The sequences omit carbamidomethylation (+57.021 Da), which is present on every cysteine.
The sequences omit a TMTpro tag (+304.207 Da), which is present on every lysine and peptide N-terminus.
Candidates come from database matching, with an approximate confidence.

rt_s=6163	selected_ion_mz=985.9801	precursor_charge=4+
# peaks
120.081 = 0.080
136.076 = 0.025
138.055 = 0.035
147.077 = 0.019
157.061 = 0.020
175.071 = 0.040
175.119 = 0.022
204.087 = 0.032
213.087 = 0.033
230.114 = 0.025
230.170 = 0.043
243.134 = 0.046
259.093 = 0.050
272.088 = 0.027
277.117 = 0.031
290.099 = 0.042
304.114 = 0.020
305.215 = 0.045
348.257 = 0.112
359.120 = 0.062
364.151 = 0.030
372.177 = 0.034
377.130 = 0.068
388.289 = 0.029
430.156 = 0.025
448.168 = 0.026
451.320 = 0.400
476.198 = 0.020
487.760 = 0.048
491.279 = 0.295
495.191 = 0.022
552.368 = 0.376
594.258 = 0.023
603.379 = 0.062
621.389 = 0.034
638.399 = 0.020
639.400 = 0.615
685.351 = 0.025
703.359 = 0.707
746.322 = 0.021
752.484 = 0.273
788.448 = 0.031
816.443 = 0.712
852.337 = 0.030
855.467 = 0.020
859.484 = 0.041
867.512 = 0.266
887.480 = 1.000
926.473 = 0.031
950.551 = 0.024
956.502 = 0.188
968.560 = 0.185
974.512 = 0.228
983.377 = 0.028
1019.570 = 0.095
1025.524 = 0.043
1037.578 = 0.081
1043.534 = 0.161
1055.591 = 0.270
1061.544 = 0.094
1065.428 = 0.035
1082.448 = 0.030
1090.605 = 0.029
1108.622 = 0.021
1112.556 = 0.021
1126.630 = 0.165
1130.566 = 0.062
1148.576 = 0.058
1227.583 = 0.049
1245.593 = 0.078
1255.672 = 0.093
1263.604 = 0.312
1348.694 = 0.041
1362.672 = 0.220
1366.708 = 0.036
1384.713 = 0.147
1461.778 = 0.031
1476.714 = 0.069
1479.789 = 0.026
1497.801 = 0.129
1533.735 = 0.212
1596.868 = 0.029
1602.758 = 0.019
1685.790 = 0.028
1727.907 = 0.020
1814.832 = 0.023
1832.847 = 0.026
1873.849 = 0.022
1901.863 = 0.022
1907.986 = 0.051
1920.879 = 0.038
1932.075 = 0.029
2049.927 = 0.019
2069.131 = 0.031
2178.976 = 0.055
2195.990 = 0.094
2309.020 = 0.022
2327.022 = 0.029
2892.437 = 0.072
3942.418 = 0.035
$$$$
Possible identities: {"GEPDLASSSDVNGSTESFEMVIEEASTDLSTK": 0.99}
Monoisotopic mass: 3939.8916 Da
Precursor error: -0.1 ppm
Explained intensity: 85%
Precursor neutral mass: 3939.891 Da
Residues the ladder does not order: G1-E2, P3-D4, S14-E19
Matched peaks:
120.081: immonium F
147.077: SS-CO internal
157.061: SS-H2O internal
175.071: SS internal
213.087: PD internal
243.134: IE internal
259.093: EE internal
272.088: SSD-H2O internal
277.117: FE internal
290.099: SSD internal
304.114: STD internal
305.215: cleaved tag
364.151: ESF internal
372.177: IEE internal
377.130: SSSD internal
451.320: y1
491.279: b2
495.191: SFEM internal
552.368: y2
621.389: y3-H2O
639.400: y3
685.351: b4-H2O
703.359: b4
752.484: y4
788.448: a5
816.443: b5
859.484: a6
867.512: y5
887.480: b6
950.551: y6-H2O
956.502: b7-H2O
968.560: y6
974.512: b7
1037.578: y7-H2O
1043.534: b8-H2O
1055.591: y7
1061.544: b8
1108.622: y8-H2O
1126.630: y8
1130.566: b9-H2O
1148.576: b9
1245.593: b10-H2O
1255.672: y9
1263.604: b10
1362.672: b11
1366.708: y10-H2O
1384.713: y10
1476.714: b12
1479.789: y11-H2O
1497.801: y11
1533.735: b13
1596.868: y12
1602.758: b14-H2O
1727.907: y13
1832.847: b16-H2O
1920.879: b17-NH3
2195.990: b19-H2O
2327.022: b20-H2O

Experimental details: In terms of species, the sample is from Rattus norvegicus. Sample conditions: material: hippocampus; time: young adult (8 weeks old at start); tmt mix: ethanol gavage and water gavage rats; fraction: 10. The proteins underwent trypsin digestion. The instrument was Q Exactive HF.